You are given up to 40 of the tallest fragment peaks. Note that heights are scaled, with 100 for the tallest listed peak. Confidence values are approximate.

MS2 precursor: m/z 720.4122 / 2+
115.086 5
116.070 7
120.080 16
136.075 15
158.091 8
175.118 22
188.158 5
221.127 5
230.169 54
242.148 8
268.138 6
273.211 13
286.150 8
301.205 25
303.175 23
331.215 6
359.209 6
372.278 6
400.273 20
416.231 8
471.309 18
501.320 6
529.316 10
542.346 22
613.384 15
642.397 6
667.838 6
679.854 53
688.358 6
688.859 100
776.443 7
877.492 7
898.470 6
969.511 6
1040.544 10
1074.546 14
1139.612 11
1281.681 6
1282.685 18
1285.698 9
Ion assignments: y1 +R 175.118; y2 +Q 303.175; y7 898.470; y8 +A 969.511; y9 +A 1040.544; y10 +V 1139.612; b1 +(tmt)-A 301.205; b2 +V 400.273; b3 +A 471.309; b4 +A 542.346; b5 +A 613.384; b6 +Y 776.443; b7 +T 877.492; y1-NH3 158.091; y2-NH3 286.150; a1 273.211; a2 372.278; internal LQ 242.148; imm F 120.080; imm Y 136.075; intact tag 230.169
Assignment: (tmt)-AVAAAYTFLQR 99%
Elemental formula: C64[13C]4H107N16[15N]O17; Monoisotopic mass: 1438.8135 Da; Precursor error: -2.6 ppm; Matched intensity: 53%; Cleavages seen: 9 of 10; Observed mass: 1438.810 Da; Residues the ladder does not order: F8-L9

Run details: The study's record names Mus musculus and Rattus norvegicus. Enzyme used for proteolysis: trypsin. MS instrument: Q Exactive HF.